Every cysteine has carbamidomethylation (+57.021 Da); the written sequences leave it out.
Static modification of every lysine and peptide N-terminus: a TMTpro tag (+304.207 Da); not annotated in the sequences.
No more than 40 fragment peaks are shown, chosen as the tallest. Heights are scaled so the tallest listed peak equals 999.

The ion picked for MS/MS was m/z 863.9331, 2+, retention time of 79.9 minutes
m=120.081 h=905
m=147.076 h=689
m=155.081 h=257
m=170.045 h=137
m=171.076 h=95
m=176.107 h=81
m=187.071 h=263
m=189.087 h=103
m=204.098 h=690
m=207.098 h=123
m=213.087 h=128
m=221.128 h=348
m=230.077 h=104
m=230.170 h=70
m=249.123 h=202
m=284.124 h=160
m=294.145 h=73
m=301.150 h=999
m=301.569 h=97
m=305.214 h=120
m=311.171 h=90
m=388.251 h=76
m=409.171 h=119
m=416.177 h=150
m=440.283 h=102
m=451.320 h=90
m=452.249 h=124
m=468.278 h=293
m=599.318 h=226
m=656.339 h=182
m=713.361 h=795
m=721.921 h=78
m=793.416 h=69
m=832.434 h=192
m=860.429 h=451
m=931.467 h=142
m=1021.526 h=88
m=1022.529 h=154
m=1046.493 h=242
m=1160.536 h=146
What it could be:
  M[Oxidation]FGSNLDLLDPGQ: 0.99
Mods: oxidation on M1
Molecular formula: C69[13C]7H120N16[15N]2O25S
Precursor mass error: -3.0 ppm
Explained intensity: 53%
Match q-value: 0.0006
Protein match: cAMP-dependent protein kinase type II-alpha regulatory subunit (Prkar2a, P12368)
Position in protein: 389-401
Observed mass: 1725.852 Da
Order taken from the database: S4-L9
Explained peaks: 120.081: imm F; 147.076: y(1); 155.081: PG internal; 187.071: y(2)-NH3; 204.098: y(2); 213.087: DP internal; 284.124: y(3)-NH3; 301.150: y(3); 305.214: tag ion; 416.177: y(4); 452.249: b(1); 599.318: b(2); 656.339: b(3); 793.416: b(5)-CH4SO; 1021.526: b(7)-CH4SO

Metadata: The biological source of the sample is Rattus norvegicus. Protease used: trypsin. Acquisition details: instrument Orbitrap Fusion, fragmentation HCD.